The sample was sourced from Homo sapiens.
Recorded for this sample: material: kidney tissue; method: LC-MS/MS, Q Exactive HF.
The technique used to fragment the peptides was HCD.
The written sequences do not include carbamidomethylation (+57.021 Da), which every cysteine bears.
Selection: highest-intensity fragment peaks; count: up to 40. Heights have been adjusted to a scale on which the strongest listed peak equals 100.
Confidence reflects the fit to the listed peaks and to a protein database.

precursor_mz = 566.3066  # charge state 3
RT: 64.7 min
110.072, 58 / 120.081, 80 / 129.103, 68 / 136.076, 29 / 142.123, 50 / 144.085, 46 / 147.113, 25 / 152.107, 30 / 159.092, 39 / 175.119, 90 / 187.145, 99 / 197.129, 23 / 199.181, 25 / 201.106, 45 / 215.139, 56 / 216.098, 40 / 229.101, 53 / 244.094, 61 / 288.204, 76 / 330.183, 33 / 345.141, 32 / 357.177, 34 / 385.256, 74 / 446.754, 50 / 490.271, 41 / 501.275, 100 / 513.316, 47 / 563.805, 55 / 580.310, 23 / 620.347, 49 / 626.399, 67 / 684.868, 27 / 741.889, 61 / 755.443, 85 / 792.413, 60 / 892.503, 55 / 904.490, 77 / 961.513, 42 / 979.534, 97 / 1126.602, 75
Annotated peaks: immonium H at 110.072; immonium F at 120.081; y1+ at 175.119; a2+ at 187.145; b2-H2O+ at 197.129; b2+ at 215.139; internal TN at 216.098; internal NE at 244.094; y2+ at 288.204; internal TNE at 345.141; internal NEL at 357.177; y3+ at 385.256; y7++ at 446.754; y8++ at 490.271; y4+ at 513.316; y9++ at 563.805; y10++ at 620.347; y5+ at 626.399; y11++ at 684.868; y12++ at 741.889; y6+ at 755.443; y13++ at 792.413; y7+ at 892.503; y8+ at 979.534; y9+ at 1126.602
Call: LTNELFSHEIQPLR (99%)
Molecular formula: C76H121N21O23 | Mass error: +2.1 ppm | Intensity explained: 69% | From protein: Patatin-like phospholipase domain-containing protein 6 (PNPLA6, Q8IY17) | Protein positions: 337-350